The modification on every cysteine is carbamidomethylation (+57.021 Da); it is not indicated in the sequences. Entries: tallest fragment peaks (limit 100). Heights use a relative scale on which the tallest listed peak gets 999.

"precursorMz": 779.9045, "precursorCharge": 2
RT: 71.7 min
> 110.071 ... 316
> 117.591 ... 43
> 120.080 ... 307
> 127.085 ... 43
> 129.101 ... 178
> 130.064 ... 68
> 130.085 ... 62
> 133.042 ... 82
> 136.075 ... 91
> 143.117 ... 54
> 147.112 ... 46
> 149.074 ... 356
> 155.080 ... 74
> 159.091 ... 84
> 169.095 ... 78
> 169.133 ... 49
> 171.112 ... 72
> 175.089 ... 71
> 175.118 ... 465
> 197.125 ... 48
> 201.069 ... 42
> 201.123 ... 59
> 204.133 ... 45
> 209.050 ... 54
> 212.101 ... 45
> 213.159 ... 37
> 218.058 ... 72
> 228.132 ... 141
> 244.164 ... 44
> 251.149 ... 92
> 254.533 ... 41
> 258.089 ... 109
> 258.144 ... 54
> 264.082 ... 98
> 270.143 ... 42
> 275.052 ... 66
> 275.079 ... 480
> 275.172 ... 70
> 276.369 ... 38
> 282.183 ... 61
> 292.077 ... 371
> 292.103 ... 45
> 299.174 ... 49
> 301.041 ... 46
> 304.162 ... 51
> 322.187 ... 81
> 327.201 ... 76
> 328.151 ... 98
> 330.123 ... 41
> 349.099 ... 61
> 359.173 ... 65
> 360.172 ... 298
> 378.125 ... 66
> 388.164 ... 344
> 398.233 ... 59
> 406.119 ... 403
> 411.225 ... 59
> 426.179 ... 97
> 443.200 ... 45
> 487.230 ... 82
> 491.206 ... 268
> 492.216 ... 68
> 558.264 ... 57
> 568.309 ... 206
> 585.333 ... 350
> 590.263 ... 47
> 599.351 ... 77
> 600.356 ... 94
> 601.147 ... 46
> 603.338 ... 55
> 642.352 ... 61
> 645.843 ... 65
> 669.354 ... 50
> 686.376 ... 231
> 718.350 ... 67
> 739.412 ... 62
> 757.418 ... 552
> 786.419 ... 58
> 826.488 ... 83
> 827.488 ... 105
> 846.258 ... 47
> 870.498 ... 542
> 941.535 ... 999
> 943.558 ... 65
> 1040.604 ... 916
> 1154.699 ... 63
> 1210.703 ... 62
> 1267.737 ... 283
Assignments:
* 175.118 = y1+ +R
* 304.162 = y2+ +E
* 585.333 = y5+ +PAL
* 686.376 = y6+ +T
* 757.418 = y7+ +A
* 870.498 = y8+ +L
* 941.535 = y9+ +A
* 1040.604 = y10+ +V
* 1210.703 = y12+ +GI
* 1267.737 = y13+ +G
* 292.077 = b2+ +MC
* 349.099 = b3+ +G
* 406.119 = b4+ +G
* 568.309 = y5-NH3+
* 669.354 = y6-NH3+
* 739.412 = y7-H2O+
* 264.082 = a2+
* 378.125 = a4+
* 143.117 = int(GI-CO)
* 169.095 = int(PA)
* 171.112 = int(GI)
* 213.159 = int(IV)
* 218.058 = int(CG)
* 228.132 = int(GGI)
* 270.143 = int(ATP)
* 275.079 = int(CGG)
* 327.201 = int(GGIV)
* 388.164 = int(CGGI)
* 411.225 = int(PALE)
* 133.042 = immonium C(cam)
Best candidate: MCGGIVALATPALER [firm]
Modified residues: only the fixed ones
Intensity explained: 59%
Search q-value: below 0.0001
Protein match: Aminopeptidase (NITMOv2_0271, A0A0K2G701)
Order taken from the database: M1-C2, P11-L13

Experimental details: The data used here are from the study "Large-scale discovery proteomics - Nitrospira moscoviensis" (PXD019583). The sample under study is from Nitrospira moscoviensis. Sample conditions: run type: fraction series; strain: M-1; genome: NZ_CP011801.1; material: cells; medium: NOB mineral salts medium with nitrite; setting: membrane bioreactor, steady state; extract: soluble protein fraction, high pH reversed-phase fractionated; fraction: high pH fraction 6. The proteins underwent trypsin digestion. Mass spectrometer: Q Exactive.